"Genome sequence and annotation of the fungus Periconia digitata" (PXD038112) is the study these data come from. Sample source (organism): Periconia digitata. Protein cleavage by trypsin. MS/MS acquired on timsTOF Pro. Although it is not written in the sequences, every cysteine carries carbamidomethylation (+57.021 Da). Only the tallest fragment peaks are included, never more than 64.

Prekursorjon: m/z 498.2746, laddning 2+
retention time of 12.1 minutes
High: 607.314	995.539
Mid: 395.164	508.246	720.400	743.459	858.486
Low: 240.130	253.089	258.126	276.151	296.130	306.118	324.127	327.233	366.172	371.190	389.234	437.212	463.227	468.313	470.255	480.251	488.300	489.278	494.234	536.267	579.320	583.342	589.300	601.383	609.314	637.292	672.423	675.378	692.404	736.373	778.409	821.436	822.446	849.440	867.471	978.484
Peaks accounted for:
276.15,y2+ +EK
389.23,y3+ +L
488.30,y4+ +V
601.38,y5+ +I
672.42,y6+ +A
743.46,y7+ +A
858.49,y8+ +D
253.09,b2+ +HD
324.13,b3+ +A
395.16,b4+ +A
508.25,b5+ +I
607.31,b6+ +V
720.40,b7+ +L
849.44,b8+ +E
306.12,b3-H2O+
589.30,b6-H2O+
296.13,a3+
480.25,a5+
579.32,a6+
692.40,a7+
995.54,parent+
371.19,internal-DAAI
Peptide: HDAAIVLEK (0.99)
Modified residues: none; Precursor mass error: -10.1 ppm; Share of listed intensity explained: 89%; Protein match: Glutamine synthetase (PDIGIT_LOCUS3313, A0A9W4XJ08); Position in protein: 113-121; Taxon: Periconia digitata; Measured neutral mass: 994.535 Da